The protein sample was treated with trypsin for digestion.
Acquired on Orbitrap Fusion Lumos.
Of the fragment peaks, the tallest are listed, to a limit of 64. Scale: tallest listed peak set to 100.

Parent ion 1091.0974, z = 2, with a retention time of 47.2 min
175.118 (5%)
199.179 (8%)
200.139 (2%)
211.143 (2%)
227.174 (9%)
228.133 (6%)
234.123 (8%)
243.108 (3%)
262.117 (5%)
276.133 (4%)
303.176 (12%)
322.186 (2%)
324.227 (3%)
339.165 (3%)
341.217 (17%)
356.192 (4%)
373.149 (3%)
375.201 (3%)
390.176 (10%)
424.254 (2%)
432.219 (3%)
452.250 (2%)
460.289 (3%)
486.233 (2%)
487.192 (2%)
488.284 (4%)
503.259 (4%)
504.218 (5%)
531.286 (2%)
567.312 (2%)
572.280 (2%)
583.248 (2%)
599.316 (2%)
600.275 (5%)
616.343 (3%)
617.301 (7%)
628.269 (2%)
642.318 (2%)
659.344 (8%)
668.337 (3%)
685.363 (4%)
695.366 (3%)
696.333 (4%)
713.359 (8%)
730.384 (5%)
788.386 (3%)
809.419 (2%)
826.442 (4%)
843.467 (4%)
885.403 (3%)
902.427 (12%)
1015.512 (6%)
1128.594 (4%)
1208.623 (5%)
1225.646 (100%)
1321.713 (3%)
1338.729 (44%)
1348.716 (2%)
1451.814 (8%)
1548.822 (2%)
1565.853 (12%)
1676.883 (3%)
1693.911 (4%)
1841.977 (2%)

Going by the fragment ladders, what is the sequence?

The precursor sits at m/z 1091.0974 with charge 2+, so the neutral mass is 2180.180 Da.

Stepping through the y ions from the C-terminus, beginning from water plus a proton (19.018):
y1 175.118: +156.100 = R
y2 303.176: +128.058 = Q
y3 432.219: +129.043 = E
y4 531.286: +99.067 = V
y5 659.344: +128.058 = Q
y6 788.386: +129.042 = E
y7 902.427: +114.041 = N
y8 1015.512: +113.085 = L/I
y9 1128.594: +113.082 = L/I
y10 1225.646: +97.052 = P
y11 1338.729: +113.083 = L/I
y12 1451.814: +113.085 = L/I
y13 1565.853: +114.039 = N
y14 1693.911: +128.058 = Q
Delta (MH+ - last y): 487.28 = unidentified residues

The b ions, taken from the N-terminus, build up from a proton (1.007):
b2 227.174: +226.167 = possibly L/I + L/I
b3 341.217: +114.043 = N
b4 488.284: +147.067 = F
b5 616.343: +128.059 = Q
b6 730.384: +114.041 = N
b7 843.467: +113.083 = L/I

Result: <gap 226.167>NFQNLLPLLNEQVEQR, incomplete where a mass is shown. Any L could be I.

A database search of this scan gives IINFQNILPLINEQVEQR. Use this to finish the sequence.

- II: calculated 226.168, observed 226.167
Total: 2180.195 Da calculated, 2180.180 Da from the precursor.

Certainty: confident
Matched peaks:
| m/z | ion |
|---|---|
| 175.118 | y1 |
| 199.179 | a2 |
| 200.139 | IN-CO internal |
| 211.143 | LP internal |
| 227.174 | b2 |
| 228.133 | IN internal |
| 234.123 | NF-CO internal |
| 243.108 | QN internal |
| 262.117 | NF internal |
| 276.133 | FQ internal |
| 303.176 | y2 |
| 324.227 | ILP internal |
| 341.217 | b3 |
| 356.192 | QNI internal |
| 375.201 | INF internal |
| 390.176 | NFQ internal |
| 432.219 | y3 |
| 460.289 | a4 |
| 488.284 | b4 |
| 503.259 | INFQ internal |
| 504.218 | NFQN internal |
| 531.286 | y4 |
| 567.312 | PLINE internal |
| 599.316 | b5-NH3 |
| 616.343 | b5 |
| 642.318 | y5-NH3 |
| 659.344 | y5 |
| 695.366 | PLINEQ internal |
| 713.359 | b6-NH3 |
| 730.384 | b6 |
| 788.386 | y6 |
| 826.442 | b7-NH3 |
| 843.467 | b7 |
| 885.403 | y7-NH3 |
| 902.427 | y7 |
| 1015.512 | y8 |
| 1128.594 | y9 |
| 1208.623 | y10-NH3 |
| 1225.646 | y10 |
| 1321.713 | y11-NH3 |
| 1338.729 | y11 |
| 1451.814 | y12 |
| 1548.822 | y13-NH3 |
| 1565.853 | y13 |
| 1676.883 | y14-NH3 |
| 1693.911 | y14 |